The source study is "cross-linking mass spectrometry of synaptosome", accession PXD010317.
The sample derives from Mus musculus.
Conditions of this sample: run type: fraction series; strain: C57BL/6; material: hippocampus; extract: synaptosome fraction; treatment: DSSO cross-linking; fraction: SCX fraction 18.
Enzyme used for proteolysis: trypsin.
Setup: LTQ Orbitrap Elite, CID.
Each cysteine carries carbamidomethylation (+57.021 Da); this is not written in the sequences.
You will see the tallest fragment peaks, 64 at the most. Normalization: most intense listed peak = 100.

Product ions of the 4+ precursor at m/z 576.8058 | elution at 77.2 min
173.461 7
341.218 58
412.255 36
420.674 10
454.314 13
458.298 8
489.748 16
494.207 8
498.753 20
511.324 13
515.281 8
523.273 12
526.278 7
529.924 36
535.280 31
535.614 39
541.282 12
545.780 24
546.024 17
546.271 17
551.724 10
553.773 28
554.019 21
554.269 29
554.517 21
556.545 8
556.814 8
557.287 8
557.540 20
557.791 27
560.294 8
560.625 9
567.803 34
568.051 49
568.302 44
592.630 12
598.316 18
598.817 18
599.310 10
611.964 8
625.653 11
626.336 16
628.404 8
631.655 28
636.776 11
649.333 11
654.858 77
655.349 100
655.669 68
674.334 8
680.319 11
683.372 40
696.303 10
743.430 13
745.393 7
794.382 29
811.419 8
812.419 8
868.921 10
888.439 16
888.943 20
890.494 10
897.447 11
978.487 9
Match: RIIAPPERDM(+15.99)LPSEGDVAPPK
Confidence: fairly high, 90%
Close rivals: none
Modifications: oxidation on M10
Chemical formula: C100H166N28O32S
Share of listed intensity explained: 33%
Bond coverage: 9 of 20
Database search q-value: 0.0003
Source protein: Capping protein inhibiting regulator of actin like (Cracdl, E9Q3M9)
Protein positions: 476-496
Organism: Mus musculus
Observed mass: 2303.194 Da
Residues the ladder does not order: R1-A4, P5-M10, P12-S13, P19-K21
Assignments: 341.218 y3+; 412.255 y4+; 454.314 b4+; 489.748 y10-H2O++; 498.753 y10++; 511.324 y5+; 541.282 b14+++; 560.294 b15+++; 560.625 b15+++ 13C; 598.316 b10++; 598.817 b10++ 13C; 631.655 b17+++; 654.858 b11++; 683.372 y7+; 811.419 b14++; 812.419 y8+; 888.439 b16-H2O++; 888.943 b16-H2O++ 13C; 897.447 b16++; 978.487 y10-H2O+